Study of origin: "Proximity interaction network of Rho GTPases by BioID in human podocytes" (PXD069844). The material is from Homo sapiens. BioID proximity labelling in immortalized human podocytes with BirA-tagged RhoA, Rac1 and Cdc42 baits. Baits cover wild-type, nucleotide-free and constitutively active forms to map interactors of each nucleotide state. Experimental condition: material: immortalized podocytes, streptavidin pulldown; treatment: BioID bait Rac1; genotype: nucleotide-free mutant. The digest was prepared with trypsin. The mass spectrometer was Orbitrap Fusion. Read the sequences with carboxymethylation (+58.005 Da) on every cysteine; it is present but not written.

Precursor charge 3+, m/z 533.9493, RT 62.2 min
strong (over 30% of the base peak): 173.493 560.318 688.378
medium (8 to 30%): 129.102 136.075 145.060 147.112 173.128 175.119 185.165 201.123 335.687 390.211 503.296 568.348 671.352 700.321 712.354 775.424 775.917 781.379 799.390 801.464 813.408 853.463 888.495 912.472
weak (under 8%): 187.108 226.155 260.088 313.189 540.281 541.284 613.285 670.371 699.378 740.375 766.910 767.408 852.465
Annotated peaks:
175.119: y1
390.211: y3
503.296: y4
560.318: y5
688.378: y6
801.464: y7
888.495: y8
226.155: b2
613.285: b5
712.354: b6
799.390: b7
912.472: b8
670.371: y6-18
671.352: y6-17
335.687: y6-18(2+)
781.379: b7-18
173.128: internal-SL-28
187.108: internal-VS
201.123: internal-SL
Peptide: PKEEEVSLQGINTR (99%)
Elemental formula: C67H114N20O25
Calculated mass: 1598.8264 Da
Matched intensity: 60%
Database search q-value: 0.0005